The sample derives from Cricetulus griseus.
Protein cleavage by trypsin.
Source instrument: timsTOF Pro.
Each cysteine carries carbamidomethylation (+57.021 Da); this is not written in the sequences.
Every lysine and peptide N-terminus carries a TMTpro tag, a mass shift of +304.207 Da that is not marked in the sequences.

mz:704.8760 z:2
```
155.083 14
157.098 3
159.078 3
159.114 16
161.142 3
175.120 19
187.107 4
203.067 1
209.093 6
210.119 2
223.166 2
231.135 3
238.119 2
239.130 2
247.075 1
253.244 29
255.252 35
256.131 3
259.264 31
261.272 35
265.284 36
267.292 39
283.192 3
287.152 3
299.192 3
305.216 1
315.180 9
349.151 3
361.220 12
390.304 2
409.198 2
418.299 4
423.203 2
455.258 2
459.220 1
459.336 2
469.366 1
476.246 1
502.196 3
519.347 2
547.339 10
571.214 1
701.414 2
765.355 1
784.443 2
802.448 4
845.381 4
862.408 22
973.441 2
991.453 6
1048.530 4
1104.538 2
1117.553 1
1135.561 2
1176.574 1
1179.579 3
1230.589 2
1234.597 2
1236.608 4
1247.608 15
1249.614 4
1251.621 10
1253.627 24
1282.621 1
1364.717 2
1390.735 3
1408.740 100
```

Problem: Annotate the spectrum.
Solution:
175.120,y1 +R
361.220,y3 +SV
476.246,y4 +D
765.355,y7 +GTM
862.408,y8 +P
991.453,y9 +E
418.299,b1 +L
547.339,b2 +E
701.414,b4 +PG
1048.530,b7 +TMD
1135.561,b8 +S
459.220,y4-NH3
845.381,y8-NH3
973.441,y9-H2O
784.443,b5-H2O
1117.553,b8-H2O
390.304,a1
519.347,a2
1408.740,parent
305.216,whole tag

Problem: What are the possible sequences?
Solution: LEPGTMDSVR
ID confidence: firm, 99%

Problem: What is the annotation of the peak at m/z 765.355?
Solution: Ion y7 is the peak at m/z 765.355: the last 7 residues (GTMDSVR), charge 1+.

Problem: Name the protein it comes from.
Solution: Tubulin beta-5 chain (TUBB5, P69893), residues 68 to 77 (not unique: other genes encoding it, 14).

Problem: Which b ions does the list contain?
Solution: b1, b2, b4, b7 and b8.

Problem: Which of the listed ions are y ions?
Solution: y1, y3, y4, y7, y8 and y9.